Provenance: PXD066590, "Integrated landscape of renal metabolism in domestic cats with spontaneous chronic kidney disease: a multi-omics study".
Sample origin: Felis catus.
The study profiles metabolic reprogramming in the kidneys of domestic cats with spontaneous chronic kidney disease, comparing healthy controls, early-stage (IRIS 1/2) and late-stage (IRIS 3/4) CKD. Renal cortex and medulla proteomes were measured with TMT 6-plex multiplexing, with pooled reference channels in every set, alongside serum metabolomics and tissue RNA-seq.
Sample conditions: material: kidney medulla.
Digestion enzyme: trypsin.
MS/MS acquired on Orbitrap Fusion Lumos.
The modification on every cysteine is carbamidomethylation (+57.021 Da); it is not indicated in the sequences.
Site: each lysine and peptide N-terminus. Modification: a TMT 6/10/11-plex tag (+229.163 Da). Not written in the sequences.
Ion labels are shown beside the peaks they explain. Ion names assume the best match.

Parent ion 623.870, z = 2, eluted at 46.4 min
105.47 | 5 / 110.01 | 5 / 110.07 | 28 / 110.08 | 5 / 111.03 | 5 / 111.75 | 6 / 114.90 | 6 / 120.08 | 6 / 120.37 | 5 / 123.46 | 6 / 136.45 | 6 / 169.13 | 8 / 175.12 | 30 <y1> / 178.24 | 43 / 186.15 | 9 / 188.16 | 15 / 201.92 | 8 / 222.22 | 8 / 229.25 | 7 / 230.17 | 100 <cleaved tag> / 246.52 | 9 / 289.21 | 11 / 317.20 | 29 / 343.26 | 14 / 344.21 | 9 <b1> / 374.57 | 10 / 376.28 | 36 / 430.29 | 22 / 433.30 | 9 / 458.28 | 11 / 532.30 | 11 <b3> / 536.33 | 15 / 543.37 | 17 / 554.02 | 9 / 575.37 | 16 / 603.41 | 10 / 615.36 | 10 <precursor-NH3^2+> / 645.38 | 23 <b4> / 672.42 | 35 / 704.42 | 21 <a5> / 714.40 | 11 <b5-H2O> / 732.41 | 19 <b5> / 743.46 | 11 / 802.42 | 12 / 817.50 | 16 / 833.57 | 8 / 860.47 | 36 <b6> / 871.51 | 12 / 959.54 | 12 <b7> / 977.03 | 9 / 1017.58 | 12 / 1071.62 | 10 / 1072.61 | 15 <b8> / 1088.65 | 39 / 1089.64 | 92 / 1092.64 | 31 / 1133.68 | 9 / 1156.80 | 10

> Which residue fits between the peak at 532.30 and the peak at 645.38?
The peaks are 113.08 apart, matching leucine or isoleucine (L/I) with residue mass 113.08.

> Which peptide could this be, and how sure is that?
NSTLSQVLR
Conf.: almost certain, 99%
Alternative assignments: none

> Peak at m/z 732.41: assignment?
The ion at m/z 732.41 is b5, corresponding to the first 5 residues (NSTLS), charge 1+.

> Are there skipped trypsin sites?
No.